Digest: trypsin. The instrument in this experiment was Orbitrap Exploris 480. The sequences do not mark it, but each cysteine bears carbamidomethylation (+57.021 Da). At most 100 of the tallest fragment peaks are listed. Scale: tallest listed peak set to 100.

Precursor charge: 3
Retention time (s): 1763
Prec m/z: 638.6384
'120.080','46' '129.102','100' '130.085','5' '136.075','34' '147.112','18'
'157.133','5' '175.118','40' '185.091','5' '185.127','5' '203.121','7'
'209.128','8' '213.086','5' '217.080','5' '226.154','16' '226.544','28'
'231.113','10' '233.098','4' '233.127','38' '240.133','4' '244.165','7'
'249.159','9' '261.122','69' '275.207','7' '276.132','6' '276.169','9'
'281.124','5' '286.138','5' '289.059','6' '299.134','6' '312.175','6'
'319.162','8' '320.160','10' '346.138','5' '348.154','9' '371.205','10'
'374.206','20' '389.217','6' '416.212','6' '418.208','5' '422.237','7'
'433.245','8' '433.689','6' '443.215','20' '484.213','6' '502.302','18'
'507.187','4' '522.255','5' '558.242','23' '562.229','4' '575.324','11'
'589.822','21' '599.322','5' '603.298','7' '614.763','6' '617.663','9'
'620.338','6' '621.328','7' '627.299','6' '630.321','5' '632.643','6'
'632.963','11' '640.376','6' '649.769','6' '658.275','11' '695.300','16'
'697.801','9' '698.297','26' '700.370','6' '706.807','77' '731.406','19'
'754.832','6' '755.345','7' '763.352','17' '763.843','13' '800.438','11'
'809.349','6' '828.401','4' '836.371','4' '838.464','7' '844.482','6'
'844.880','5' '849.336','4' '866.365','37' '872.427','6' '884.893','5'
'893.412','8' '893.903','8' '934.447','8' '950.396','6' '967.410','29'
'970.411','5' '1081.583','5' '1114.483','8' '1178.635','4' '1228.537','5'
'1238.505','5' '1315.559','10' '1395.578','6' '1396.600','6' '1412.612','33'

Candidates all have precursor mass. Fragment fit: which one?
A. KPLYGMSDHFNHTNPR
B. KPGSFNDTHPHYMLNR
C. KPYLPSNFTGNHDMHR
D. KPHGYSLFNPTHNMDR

(C)
Per candidate, the matched b and y ions number 8 for A, 4 for B, 25 for C and 4 for D.

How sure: confident
Assignments:
| m/z | ion |
|---|---|
| 175.118 | y1 |
| 312.175 | y2 |
| 443.215 | y3 |
| 558.242 | y4 |
| 695.300 | y5 |
| 348.154 | y5 2+ |
| 809.349 | y6 |
| 866.365 | y7 |
| 433.689 | y7 2+ |
| 967.410 | y8 |
| 484.213 | y8 2+ |
| 1114.483 | y9 |
| 1228.537 | y10 |
| 614.763 | y10 2+ |
| 1315.559 | y11 |
| 658.275 | y11 2+ |
| 1412.612 | y12 |
| 706.807 | y12 2+ |
| 763.352 | y13 2+ |
| 844.880 | y14 2+ |
| 893.412 | y15 2+ |
| 226.154 | b2 |
| 389.217 | b3 |
| 502.302 | b4 |
| 800.438 | b7 |
| 849.336 | y7-NH3 |
| 950.396 | y8-NH3 |
| 649.769 | y11-NH3 2+ |
| 1395.578 | y12-NH3 |
| 697.801 | y12-H2O 2+ |
| 698.297 | y12-NH3 2+ |
| 754.832 | y13-NH3 2+ |
| 836.371 | y14-NH3 2+ |
| 884.893 | y15-NH3 2+ |
| 209.128 | b2-NH3 |
| 371.205 | b3-H2O |
| 632.643 | precursor-H2O 3+ |
| 632.963 | precursor-NH3 3+ |
| 185.091 | internal PS |
| 233.127 | internal PY-CO |
| 261.122 | internal PY |
| 281.124 | internal PSN-H2O |
| 299.134 | internal PSN |
| 374.206 | internal PYL |
| 120.080 | imm(F) |
| 136.075 | imm(Y) |